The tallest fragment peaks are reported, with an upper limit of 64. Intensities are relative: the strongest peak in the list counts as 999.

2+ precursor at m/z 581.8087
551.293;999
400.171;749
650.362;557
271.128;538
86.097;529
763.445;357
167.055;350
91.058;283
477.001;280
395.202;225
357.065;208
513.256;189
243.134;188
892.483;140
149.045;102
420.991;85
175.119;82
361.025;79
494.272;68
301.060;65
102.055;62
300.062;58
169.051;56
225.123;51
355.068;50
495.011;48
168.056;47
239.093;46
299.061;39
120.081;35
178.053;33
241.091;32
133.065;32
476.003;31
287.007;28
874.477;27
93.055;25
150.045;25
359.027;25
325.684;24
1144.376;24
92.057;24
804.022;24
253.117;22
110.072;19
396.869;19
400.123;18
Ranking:
* (fo)-ELELVGVGYR (prob. 90%)
Mods: formylation on the N-terminus
Molecular formula: C52H83N13O17
Calculated mass: 1161.6030 Da
Bonds covered: 7 of 9
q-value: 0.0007
Stretches of unproven order: E1-L2, G8-Y9
Assignments:
imm L/I: 86.097
imm E: 102.055
y1: 175.119
a2: 243.134
b2-18: 253.117
b2: 271.128
y6^2: 325.684
y3: 395.202
b3: 400.171
y4: 494.272
b4: 513.256
y5: 551.293
y6: 650.362
y7: 763.445
y8-18: 874.477
y8: 892.483

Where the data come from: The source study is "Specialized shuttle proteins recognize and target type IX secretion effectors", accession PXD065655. The sample analysed here came from Flavobacterium johnsoniae. Conditions of this sample: strain: CJ1827 (streptomycin-resistant derivative of ATCC 17061); material: cell lysate; medium: Casitone Yeast Extract (CYE); extract: anti-GFP co-immunoprecipitation after DSSO cross-linking. The proteins had been digested by trypsin. Which instrument? Q Exactive Plus. Fragments with a clear isotope pattern were recalculated as singly charged ions.